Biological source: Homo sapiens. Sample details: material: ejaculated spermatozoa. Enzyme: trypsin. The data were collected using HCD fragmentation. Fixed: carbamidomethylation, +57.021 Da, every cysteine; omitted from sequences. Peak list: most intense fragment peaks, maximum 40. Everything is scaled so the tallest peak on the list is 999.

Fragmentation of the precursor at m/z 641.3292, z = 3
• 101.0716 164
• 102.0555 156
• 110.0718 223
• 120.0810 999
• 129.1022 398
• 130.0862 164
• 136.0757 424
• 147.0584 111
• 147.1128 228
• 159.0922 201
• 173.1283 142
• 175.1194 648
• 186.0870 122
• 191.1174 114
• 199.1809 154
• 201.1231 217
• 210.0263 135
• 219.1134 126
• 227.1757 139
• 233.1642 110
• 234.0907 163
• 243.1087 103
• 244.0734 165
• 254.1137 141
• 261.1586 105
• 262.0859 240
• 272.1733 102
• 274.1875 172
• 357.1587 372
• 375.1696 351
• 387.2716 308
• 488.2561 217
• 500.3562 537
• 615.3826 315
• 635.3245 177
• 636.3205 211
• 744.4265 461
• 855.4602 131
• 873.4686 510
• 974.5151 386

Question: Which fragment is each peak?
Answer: 101.07 imm(Q); 102.06 imm(E); 120.08 imm(F); 147.06 a1; 173.13 internal-SL-CO; 175.12 y1; 186.09 internal-AN; 191.12 internal-FA-CO; 199.18 internal-LI-CO; 201.12 internal-SL; 219.11 internal-FA; 227.18 internal-LI; 233.16 internal-IF-CO; 234.09 a2; 243.11 internal-NQ; 244.07 b2-H2O; 261.16 internal-IF; 262.09 b2; 274.19 y2; 357.16 b3-H2O; 375.17 b3; 387.27 y3; 488.26 b4; 500.36 y4; 615.38 y5; 635.32 b5; 744.43 y6; 855.46 y7-H2O; 873.47 y7; 974.52 y8

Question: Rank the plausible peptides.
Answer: [+43.0058]-MSLIFANQTEEDILVR
Estimated probability: 99%

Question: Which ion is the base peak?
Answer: Ion imm(F) is the peak at m/z 120.0810: the immonium ion of phenylalanine.

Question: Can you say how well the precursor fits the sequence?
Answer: With a calculated m/z of 641.3278, the error comes to +2.2 ppm.

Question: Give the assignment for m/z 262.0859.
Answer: m/z 262.0859 is b2: the first 2 residues (MS), charge 1+.